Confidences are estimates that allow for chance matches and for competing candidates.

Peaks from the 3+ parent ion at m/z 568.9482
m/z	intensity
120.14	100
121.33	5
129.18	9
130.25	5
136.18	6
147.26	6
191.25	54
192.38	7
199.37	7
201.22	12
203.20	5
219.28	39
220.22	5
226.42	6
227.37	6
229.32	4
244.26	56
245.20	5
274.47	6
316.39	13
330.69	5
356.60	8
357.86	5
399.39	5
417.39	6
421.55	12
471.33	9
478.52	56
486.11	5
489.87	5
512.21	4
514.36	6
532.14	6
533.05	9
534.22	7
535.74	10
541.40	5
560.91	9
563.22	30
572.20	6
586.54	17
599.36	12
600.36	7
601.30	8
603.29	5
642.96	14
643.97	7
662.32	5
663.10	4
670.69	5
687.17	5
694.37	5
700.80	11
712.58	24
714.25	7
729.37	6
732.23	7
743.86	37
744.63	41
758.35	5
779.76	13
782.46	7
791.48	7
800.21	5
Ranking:
1) FASDITDPEEDKIPK (99%)
Mods: none
Chemical formula: C75H117N17O28
Calculated mass: 1703.8254 Da
Bonds covered: 9 of 14
Protein: S-arrestin (Sag, P20443)
Position in protein: 153-167
Peptide ends: one end was not made by the enzyme
Residues the ladder does not order: P8-I13
Assignments:
- imm. F, 120.14
- y1-H2O+, 129.18
- y1+, 147.26
- a2+, 191.25
- b2-H2O+, 201.22
- b2+, 219.28
- y2+, 244.26
- y8++, 478.52
- y9++, 535.74
- prec-H2O+++, 563.22
- y10++, 586.54
- y11++, 642.96
- y12++, 700.80
- y6-NH3+, 712.58
- y13++, 743.86
- y14++, 779.76

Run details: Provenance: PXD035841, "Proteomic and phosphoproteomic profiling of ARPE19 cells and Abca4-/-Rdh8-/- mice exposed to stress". The study's record names Homo sapiens and Mus musculus. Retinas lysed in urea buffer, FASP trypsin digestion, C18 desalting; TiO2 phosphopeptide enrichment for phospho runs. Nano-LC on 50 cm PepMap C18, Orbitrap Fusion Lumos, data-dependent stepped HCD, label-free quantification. Sample conditions: genotype: Abca4-/-Rdh8-/- double knockout; material: retina. Protein digestion was performed with trypsin. Fragment spectra were generated by HCD and measured on Orbitrap Fusion Lumos. MS2 resolution: low (0.5 m/z tolerance).